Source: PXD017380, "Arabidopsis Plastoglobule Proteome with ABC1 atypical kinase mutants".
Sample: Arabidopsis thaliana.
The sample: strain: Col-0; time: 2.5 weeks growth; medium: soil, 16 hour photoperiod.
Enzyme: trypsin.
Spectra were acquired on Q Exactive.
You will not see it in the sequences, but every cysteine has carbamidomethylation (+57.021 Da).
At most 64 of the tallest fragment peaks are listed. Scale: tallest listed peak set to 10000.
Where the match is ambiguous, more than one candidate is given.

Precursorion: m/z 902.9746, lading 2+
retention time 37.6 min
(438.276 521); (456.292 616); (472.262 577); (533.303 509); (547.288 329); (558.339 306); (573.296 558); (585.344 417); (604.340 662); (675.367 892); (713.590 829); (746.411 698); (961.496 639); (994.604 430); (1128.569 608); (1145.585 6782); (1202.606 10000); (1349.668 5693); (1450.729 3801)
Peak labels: 533.303 is y5, 604.340 is y6, 675.367 is y7, 746.411 is y8, 961.496 is y10, 1145.585 is y12, 573.296 is y12(2+), 1202.606 is y13, 1349.668 is y14, 1450.729 is y15, 1128.569 is y12-NH3, 438.276 is b5-H2O, 585.344 is b6-H2O
Top candidate: AGILTFGPSSQAAALEGSK
Match probability: 90%
Formula: C79H129N21O27
Calculated monoisotopic mass: 1803.9367 Da
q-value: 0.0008